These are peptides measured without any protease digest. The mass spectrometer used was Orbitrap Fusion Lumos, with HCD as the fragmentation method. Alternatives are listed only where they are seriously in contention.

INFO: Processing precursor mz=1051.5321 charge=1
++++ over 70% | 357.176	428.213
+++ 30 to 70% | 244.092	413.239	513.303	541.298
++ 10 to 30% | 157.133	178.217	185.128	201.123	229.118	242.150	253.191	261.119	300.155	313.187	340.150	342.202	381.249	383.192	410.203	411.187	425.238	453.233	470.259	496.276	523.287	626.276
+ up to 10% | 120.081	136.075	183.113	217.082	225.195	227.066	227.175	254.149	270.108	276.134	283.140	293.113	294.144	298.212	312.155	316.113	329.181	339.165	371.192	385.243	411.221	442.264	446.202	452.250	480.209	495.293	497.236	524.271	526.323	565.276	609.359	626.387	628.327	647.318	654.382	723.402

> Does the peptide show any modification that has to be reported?
No, there is none to report.

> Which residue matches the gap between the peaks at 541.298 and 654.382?
A difference of 113.084 is observed; it matches leucine or isoleucine (L/I), residue mass 113.084.

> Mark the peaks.
b2 +AL (185.13), b3 +Q (313.19), b4 +D (428.21), b5 +L (541.30), b6 +L (654.38), y2-18 (293.11), b4-18 (410.20), b4-17 (411.19), b5-18 (523.29), b5-17 (524.27), b7-18 (723.40), a2 (157.13), a5 (513.30), a6 (626.39), DLL internal (342.20), LQD internal (357.18), LQDL internal (470.26), Imm-Y (136.08)

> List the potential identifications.
1) ALQDLLSEY - secure, 99%

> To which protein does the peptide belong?
Catenin alpha-1 (CTNNA1, P35221), residues 343 to 351 (other genes whose proteins hold it: 2).

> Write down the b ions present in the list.
b2, b3, b4, b5 and b6.

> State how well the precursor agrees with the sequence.
Compared with the calculated m/z (1051.5306), the error amounts to +1.4 ppm.